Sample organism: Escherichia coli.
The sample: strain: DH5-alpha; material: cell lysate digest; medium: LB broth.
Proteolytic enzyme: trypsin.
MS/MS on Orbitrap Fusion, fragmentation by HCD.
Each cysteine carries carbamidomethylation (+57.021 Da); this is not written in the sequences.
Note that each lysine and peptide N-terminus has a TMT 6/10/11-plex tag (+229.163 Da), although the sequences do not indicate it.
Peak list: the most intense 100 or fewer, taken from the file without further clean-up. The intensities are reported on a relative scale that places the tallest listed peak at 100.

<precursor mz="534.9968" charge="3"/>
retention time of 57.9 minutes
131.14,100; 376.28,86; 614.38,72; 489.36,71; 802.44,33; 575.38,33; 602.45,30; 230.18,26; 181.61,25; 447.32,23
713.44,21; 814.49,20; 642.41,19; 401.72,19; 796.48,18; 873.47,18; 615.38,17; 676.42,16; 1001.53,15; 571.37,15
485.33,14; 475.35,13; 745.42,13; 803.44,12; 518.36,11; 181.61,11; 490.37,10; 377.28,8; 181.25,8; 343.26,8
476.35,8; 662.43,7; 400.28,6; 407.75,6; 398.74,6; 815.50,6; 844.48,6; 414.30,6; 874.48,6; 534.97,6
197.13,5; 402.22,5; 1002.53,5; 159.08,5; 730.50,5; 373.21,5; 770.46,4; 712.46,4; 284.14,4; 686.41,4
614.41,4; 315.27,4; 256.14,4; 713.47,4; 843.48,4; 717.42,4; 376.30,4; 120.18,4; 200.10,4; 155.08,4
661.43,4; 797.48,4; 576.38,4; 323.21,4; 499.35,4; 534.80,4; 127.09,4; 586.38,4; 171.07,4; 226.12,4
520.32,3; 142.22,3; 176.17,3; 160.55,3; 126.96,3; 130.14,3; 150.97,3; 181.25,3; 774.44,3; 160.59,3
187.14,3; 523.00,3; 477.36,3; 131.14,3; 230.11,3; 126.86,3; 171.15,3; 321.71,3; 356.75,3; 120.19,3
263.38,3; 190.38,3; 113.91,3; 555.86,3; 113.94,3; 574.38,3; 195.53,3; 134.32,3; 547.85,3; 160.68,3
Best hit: IAAEMGAQIIK (secure, 99%)
Modifications: only the fixed ones
Elemental formula: C66[13C]8H129N15[15N]2O19S
Theoretical neutral mass: 1601.9580 Da
Precursor mass error: +6.6 ppm
Matched intensity: 53%
Bonds covered: 10 of 10
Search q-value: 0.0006
Taxon: Escherichia coli
Ions assigned: 131.14 (reporter ion); 376.28 (y(1)+); 614.38 (b(4)+); 489.36 (y(2)+); 802.44 (b(6)+); 602.45 (y(3)+); 873.47 (b(7)+); 615.38 (b(4)+ iso1); 1001.53 (b(8)+); 485.33 (b(3)+); 745.42 (b(5)+); 803.44 (b(6)+ iso1); 490.37 (y(2)+ iso1); 377.28 (y(1)+ iso1); 343.26 (b(1)+); 414.30 (b(2)+); 874.48 (b(7)+ iso1); 1002.53 (b(8)+ iso1); 730.50 (y(4)+); 315.27 (a(1)+); 713.47 (y(4)-NH3+); 717.42 (a(5)+); 200.10 (int(AQ)); 586.38 (a(4)+); 130.14 (reporter ion); 774.44 (a(6)+); 131.14 (reporter ion)